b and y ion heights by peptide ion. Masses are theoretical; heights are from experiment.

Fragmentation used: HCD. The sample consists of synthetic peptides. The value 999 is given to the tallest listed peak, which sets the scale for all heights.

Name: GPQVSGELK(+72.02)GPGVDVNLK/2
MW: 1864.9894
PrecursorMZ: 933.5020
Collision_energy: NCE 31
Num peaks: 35
147.11 350 y1
155.08 319 b2
260.20 169 y2
283.14 717 b3
374.24 368 y3
382.21 394 b4
469.24 122 b5
473.31 313 y4
484.76 14 b9++
526.26 143 b6
588.34 291 y5
590.30 32 b12++
655.30 171 b7
687.40 45 y6
697.35 18 b14++
744.43 88 y7
768.39 137 b8
792.44 27 y15++
841.48 457 y8
856.46 18 y16++
898.50 999 y9
904.99 49 y17++
968.50 134 b9
1025.53 40 b10
1098.62 323 y10
1122.58 12 b11
1179.60 5 b12
1211.70 220 y11
1278.67 22 b13
1340.74 83 y12
1393.70 12 b14
1397.76 263 y13
1484.80 416 y14
1492.76 6 b15
1583.86 132 y15

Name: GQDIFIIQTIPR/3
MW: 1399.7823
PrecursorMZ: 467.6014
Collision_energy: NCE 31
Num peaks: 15
136.59 5 y2++
175.12 999 y1
186.09 67 b2
272.17 360 y2
301.11 51 b3
307.68 12 y5++
385.26 71 y3
414.20 11 b4
486.30 131 y4
561.27 29 b5
614.36 173 y5
674.35 53 b6
727.45 68 y6
787.43 26 b7
987.60 17 y8

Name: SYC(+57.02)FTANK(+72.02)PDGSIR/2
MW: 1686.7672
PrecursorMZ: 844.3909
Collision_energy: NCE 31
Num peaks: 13
175.12 599 y1
251.10 141 b2
288.20 404 y2
432.26 392 y4
547.28 27 y5
558.20 20 b4
644.34 999 y6
659.25 10 b5
730.29 25 b6
958.50 377 y8
1029.53 388 y9
1130.58 470 y10
1277.65 292 y11

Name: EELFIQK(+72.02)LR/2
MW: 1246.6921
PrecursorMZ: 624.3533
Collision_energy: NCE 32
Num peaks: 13
175.12 482 y1
259.09 660 b2
288.20 245 y2
308.69 50 y4++
365.23 41 y5++
372.18 314 b3
438.77 16 y6++
488.32 289 y3
519.24 100 b4
616.38 890 y4
729.46 999 y5
876.53 797 y6
989.61 267 y7

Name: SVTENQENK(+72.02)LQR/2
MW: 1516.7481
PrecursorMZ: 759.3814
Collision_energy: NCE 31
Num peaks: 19
175.12 999 y1
187.11 229 b2
288.16 109 b3
303.18 203 y2
416.26 95 y3
430.24 38 y6++
531.24 35 b5
551.29 18 y8++
616.38 41 y4
659.30 42 b6
666.33 12 y10++
730.42 307 y5
859.46 140 y6
902.39 6 b8
987.52 77 y7
1101.56 156 y8
1102.50 3 b9
1230.61 63 y9
1331.66 65 y10

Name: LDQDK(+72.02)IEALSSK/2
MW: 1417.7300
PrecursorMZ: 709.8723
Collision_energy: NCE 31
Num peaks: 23
147.11 376 y1
229.12 403 b2
234.14 295 y2
321.18 716 y3
357.18 271 b3
374.22 5 y7++
434.26 364 y4
472.20 216 b4
474.27 57 y8++
505.30 555 y5
531.79 25 y9++
595.82 74 y10++
634.34 999 y6
653.33 77 y11++
672.32 121 b5
747.42 909 y7
785.40 99 b6
914.45 38 b7
947.54 508 y8
985.48 31 b8
1062.57 629 y9
1190.63 152 y10
1305.65 162 y11

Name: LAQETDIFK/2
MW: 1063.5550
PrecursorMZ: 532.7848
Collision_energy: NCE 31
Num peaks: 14
147.11 884 y1
185.13 999 b2
294.18 724 y2
313.19 240 b3
407.27 290 y3
440.72 39 y7++
476.24 23 y8++
522.29 252 y4
623.34 490 y5
658.30 96 b6
752.38 798 y6
880.44 832 y7
918.46 10 b8
951.48 843 y8

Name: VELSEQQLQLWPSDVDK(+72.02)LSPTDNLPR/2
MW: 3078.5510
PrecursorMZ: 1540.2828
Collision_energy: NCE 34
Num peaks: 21
175.12 152 y1
229.12 171 b2
272.17 320 y2
342.20 61 b3
385.26 87 y3
429.23 92 b4
499.30 680 y4
686.34 117 b6
812.43 442 y7
814.39 198 b7
899.46 392 y8
927.48 190 b8
1012.54 129 y9
1055.54 133 b9
1168.62 141 b10
1212.66 417 y10
1327.69 129 y11
1426.75 228 y12
1541.78 62 y13
1725.87 999 y15
1911.94 224 y16

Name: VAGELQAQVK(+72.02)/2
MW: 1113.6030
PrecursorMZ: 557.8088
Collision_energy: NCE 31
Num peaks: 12
171.11 205 b2
219.13 98 y1
228.13 348 b3
318.20 93 y2
323.18 39 y5++
357.18 999 b4
444.25 102 y7++
470.26 121 b5
517.30 181 y4
645.36 185 y5
758.44 203 y6
887.48 437 y7

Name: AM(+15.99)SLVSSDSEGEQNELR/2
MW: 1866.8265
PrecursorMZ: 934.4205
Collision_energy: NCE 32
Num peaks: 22
175.12 285 y1
219.08 259 b2
288.20 235 y2
306.11 393 b3
417.25 68 y3
419.20 298 b4
518.26 90 b5
531.29 68 y4
588.76 81 y10++
605.30 15 b6
632.28 10 y11++
659.35 70 y5
692.33 28 b7
788.39 63 y6
845.41 233 y7
974.45 84 y8
1061.49 235 y9
1176.51 127 y10
1263.54 513 y11
1350.58 999 y12
1449.65 270 y13
1649.76 77 y15

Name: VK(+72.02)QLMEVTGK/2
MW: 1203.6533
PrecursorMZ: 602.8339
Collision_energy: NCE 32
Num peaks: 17
147.11 627 y1
204.13 268 y2
300.19 961 b2
305.18 345 y3
404.25 448 y4
428.25 298 b3
501.27 21 b8++
533.29 211 y5
541.33 38 b4
553.30 311 y9++
664.33 536 y6
672.37 18 b5
777.42 742 y7
801.42 37 b6
900.49 6 b7
905.48 999 y8
1105.59 141 y9